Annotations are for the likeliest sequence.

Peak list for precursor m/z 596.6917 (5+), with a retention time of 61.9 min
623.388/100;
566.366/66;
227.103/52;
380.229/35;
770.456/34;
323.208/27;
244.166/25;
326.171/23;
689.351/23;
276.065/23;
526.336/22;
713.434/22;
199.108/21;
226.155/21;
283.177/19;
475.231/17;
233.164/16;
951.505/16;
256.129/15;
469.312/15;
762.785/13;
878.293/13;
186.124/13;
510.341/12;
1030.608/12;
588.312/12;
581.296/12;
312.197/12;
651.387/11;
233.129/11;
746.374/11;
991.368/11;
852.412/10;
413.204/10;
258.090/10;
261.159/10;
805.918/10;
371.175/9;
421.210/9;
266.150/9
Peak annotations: 244.166 -> y2+, 526.336 -> y4+, 623.388 -> y5+, 312.197 -> y5++, 770.456 -> y6+, 1030.608 -> y8+, 276.065 -> b2+, 878.293 -> b7+, 226.155 -> y2-H2O+, 326.171 -> internal VPE, 371.175 -> internal PC[Carbamidomethyl]I, 380.229 -> internal PPK[Carbamidomethyl], 413.204 -> internal PEVS, 421.210 -> internal SSVF
Suggested sequence: DC[Carbamidomethyl]GC[Carbamidomethyl]KPC[Carbamidomethyl]IC[Carbamidomethyl]TVPEVSSVFIFPPK[Carbamidomethyl]PK
P(correct): 35%
Competing matches: none close

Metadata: Proteins were subjected to digestion with trypsin. The instrument in this experiment was Q Exactive; ions were fragmented by HCD.